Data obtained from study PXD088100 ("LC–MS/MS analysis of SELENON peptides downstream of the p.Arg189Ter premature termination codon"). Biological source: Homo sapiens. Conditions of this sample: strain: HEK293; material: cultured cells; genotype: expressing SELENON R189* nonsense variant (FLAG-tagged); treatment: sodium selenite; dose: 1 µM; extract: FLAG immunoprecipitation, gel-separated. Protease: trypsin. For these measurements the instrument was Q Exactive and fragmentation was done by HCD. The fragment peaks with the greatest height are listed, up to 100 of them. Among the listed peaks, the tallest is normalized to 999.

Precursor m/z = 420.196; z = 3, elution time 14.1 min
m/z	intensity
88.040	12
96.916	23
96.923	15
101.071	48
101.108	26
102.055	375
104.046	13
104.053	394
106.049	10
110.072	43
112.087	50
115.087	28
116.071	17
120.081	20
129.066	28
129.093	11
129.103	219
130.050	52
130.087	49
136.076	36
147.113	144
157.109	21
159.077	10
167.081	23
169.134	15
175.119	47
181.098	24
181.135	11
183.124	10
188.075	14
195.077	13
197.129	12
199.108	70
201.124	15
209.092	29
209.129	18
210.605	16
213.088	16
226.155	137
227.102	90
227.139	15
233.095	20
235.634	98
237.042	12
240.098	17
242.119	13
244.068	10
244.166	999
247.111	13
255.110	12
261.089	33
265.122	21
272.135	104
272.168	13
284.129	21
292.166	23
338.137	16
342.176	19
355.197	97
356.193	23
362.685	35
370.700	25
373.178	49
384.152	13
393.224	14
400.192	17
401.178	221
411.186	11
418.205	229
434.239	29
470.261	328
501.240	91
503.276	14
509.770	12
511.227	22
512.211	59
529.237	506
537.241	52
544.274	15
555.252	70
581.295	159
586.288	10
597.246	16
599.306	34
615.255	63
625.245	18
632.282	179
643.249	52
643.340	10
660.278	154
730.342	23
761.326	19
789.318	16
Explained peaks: y1 = 147.113, y2 = 244.166, y4 = 470.261, y4++ = 235.634, y5 = 599.306, y6 = 730.342, b2 = 272.135, b3 = 401.178, b4 = 529.237, b4++ = 265.122, b5 = 660.278, b6 = 789.318, y1-H2O = 129.103, y1-NH3 = 130.087, y2-H2O = 226.155, y2-NH3 = 227.139, y3-H2O = 355.197, y5-H2O = 581.295, b2-NH3 = 255.110, b3-NH3 = 384.152, b4-H2O = 511.227, b4-NH3 = 512.211, b5-NH3 = 643.249, a4 = 501.240, a5 = 632.282, a6 = 761.326, EP-CO internal = 199.108, EP-H2O internal = 209.092, EP internal = 227.102, ME-CO internal = 233.095, ME internal = 261.089, imm. D = 88.040, imm. Q = 101.071, imm. K = 101.108, imm. E = 102.055, imm. M = 104.053, imm. R-NH3 = 112.087
Rank 1: RDEQMEPEPK (high)
Modifications: none | Cleavages seen: 7 of 9 | From protein: Pentatricopeptide repeat-containing protein 1, mitochondrial (PTCD1, O75127) | Position in protein: 118-127 | Precursor neutral mass: 1257.566 Da